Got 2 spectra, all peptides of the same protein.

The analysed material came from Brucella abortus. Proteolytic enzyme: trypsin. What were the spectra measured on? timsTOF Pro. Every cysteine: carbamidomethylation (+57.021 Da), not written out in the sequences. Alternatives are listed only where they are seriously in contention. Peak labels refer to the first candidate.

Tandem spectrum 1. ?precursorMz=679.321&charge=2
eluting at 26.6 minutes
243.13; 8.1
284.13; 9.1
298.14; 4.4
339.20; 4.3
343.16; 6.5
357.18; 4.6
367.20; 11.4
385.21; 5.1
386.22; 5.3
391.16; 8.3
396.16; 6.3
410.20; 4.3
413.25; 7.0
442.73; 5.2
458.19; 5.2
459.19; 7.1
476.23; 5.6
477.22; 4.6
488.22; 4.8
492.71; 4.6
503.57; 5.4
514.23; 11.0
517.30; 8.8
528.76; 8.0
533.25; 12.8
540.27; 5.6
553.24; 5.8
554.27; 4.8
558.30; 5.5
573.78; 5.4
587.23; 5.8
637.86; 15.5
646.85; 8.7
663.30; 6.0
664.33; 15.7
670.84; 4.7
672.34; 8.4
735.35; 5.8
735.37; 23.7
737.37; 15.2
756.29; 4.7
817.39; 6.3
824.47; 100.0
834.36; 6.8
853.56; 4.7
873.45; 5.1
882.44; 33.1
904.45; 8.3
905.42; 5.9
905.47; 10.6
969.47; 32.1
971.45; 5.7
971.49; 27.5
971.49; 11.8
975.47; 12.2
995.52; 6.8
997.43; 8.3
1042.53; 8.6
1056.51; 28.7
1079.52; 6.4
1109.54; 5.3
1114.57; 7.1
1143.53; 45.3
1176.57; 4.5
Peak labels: y4 at 517.30, y5 at 664.33, y6 at 735.37, y7 at 882.44, y8 at 969.47, y9 at 1056.51, y9^2 at 528.76, y10 at 1143.53, y8-64 at 905.47, y8-18^2 at 476.23, b3-18 at 284.13, b5-18 at 458.19
Sequence: DVSSSFAM(ox)EQIK
How sure: firm, 99%
Other candidates: none
Another precursor seems to contribute: EIAAM(ox)PPQVEVR (2+, m/z 678.35): b2 at 243.13, b4 at 385.21, y7 at 824.47, y8 at 971.49, y9 at 1042.53

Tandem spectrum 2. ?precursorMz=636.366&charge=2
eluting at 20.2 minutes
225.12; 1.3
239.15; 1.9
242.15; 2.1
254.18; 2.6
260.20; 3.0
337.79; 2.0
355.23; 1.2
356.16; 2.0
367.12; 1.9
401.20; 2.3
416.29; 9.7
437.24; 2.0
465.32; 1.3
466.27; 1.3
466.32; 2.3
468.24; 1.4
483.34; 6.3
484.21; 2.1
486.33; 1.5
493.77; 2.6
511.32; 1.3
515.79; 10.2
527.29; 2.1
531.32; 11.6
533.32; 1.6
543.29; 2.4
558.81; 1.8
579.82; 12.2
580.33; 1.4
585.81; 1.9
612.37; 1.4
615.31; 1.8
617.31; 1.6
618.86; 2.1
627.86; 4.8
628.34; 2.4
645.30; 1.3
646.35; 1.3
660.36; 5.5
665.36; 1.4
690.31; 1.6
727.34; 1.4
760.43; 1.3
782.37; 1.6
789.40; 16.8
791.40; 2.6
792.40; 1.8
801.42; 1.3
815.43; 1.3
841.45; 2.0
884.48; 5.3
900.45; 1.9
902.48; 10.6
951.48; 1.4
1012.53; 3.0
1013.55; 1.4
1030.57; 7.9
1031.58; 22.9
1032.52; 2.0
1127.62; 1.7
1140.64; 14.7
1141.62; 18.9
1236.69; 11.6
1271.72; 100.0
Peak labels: y2 at 260.20, y4 at 416.29, y5 at 531.32, y6 at 660.36, y7 at 789.40, y8 at 902.48, y9 at 1030.57, y9^2 at 515.79, y10^2 at 579.82, b2 at 242.15, b4 at 483.34, b5 at 612.37, b9 at 1012.53, y8-18 at 884.48, y9-17 at 1013.55, y10-18 at 1140.64, y10-17 at 1141.62, b2-17 at 225.12, b4-18 at 465.32, p-17^2 at 627.86, p at 1271.72
Sequence: IQKLEEDGVIK
How sure: firm, 99%
Other candidates: none

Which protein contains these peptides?
Transcriptional regulator, AsnC family (BruAb1_0880, Q57DN8).

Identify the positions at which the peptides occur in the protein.
IQKLEEDGVIK (38-48), DVSSSFAMEQIK (131-142).

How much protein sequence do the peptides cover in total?
The coverage comes to 23 of 159 residues, or 14%.